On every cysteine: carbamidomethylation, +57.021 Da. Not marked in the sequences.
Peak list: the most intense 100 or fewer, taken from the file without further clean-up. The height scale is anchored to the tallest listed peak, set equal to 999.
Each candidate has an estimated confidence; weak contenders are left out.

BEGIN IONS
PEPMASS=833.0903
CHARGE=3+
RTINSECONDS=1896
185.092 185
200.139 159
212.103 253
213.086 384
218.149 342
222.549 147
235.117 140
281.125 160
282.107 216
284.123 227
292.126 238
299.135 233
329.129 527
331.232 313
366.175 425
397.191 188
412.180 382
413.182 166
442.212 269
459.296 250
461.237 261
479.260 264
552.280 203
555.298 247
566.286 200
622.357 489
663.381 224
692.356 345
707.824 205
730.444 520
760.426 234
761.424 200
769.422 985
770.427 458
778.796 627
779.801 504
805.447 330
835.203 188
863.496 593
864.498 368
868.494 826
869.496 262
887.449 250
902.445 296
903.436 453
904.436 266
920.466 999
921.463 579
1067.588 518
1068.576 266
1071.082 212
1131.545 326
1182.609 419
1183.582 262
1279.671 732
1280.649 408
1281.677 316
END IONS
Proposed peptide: CPALLHLDPNSPDAQVFYQLAK
Est. probability: 99%
Modifications: only the fixed ones; Formula: C113H173N29O33S; Error: +0.8 ppm; Share of listed intensity explained: 61%; Bond coverage: 16 of 21
Peak identities: internal SP 185.092, y2-H2O 200.139, internal PN 212.103, internal DP 213.086, y2 218.149, internal PNS-H2O 281.125, internal PDA 284.123, internal PNS 299.135, b3 329.129, y3 331.232, internal HLD 366.175, internal PDAQ 412.180, internal PDAQ iso1 413.182, b4 442.212, y4 459.296, internal LHLD 479.260, internal FYQL 552.280, b5 555.298, b10^2 566.286, y5 622.357, b6 692.356, y6 769.422, y6 iso1 770.427, b7 805.447, y7 868.494, y7 iso1 869.496, b8 920.466, b8 iso1 921.463, y9 1067.588, y10 1182.609, y11 1279.671

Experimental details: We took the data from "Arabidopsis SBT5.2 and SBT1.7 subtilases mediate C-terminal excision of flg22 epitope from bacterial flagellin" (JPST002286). Apoplastic fluid or o-chlorophenol-extracted culture medium proteins (or gel pieces) reduced with TCEP, alkylated, Lys-C/trypsin digested, C18 desalted; flagellin digests extracted without trypsin. Nano-LC C18, Q Exactive DDA, HCD top10. Recorded for this sample: organism: Arabidopsis thaliana; strain: Columbia; material: native 2D gel piece of submerged culture medium; genotype: wild type; medium: B5 liquid medium with 1% sucrose; extract: in-gel Lys-C/trypsin digest. The proteins had been digested by trypsin. Measured on Q Exactive (HCD).